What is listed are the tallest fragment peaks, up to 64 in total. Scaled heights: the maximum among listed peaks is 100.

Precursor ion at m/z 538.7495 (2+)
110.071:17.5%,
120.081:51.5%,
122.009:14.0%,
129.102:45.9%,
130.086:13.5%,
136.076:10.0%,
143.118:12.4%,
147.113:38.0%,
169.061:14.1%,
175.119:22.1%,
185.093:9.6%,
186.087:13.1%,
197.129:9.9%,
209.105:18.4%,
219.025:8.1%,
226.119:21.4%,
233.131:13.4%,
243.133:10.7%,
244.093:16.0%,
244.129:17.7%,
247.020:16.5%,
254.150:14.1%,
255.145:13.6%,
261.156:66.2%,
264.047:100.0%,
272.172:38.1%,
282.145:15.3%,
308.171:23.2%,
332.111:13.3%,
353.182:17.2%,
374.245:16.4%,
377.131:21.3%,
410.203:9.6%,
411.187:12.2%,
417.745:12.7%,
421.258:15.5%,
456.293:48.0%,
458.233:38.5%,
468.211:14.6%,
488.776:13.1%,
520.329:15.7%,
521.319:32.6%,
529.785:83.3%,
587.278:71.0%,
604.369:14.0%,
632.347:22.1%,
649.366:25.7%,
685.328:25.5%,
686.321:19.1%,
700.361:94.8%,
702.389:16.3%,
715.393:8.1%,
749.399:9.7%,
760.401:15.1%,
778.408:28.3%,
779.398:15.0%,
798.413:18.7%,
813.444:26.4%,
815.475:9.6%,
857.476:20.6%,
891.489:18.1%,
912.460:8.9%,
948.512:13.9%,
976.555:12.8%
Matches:
- C(mmts)NILEGEPR, probability 99%
Mods: methylthio (MMTS) blocking on C1 | Elemental formula: C43H73N13O15S2 | Mass error: +5.0 ppm | Bonds covered: 6 of 8 | Protein: Receptor protein-tyrosine kinase (Egfr, A0ABK0LZB0) | Position in protein: 544-552
Assigned peaks: 122.009 is a1, 175.119 is y1, 247.020 is b2-NH3, 255.145 is y2-NH3, 264.047 is b2, 272.172 is y2, 377.131 is b3, 458.233 is y4, 587.278 is y5, 700.361 is y6, 813.444 is y7

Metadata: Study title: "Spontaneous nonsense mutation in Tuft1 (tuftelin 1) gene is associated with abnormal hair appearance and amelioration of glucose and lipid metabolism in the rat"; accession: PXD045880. The sample material stems from Rattus norvegicus. Cleavage enzyme: trypsin. For these measurements the instrument was Orbitrap Exploris 480 and fragmentation was done by HCD.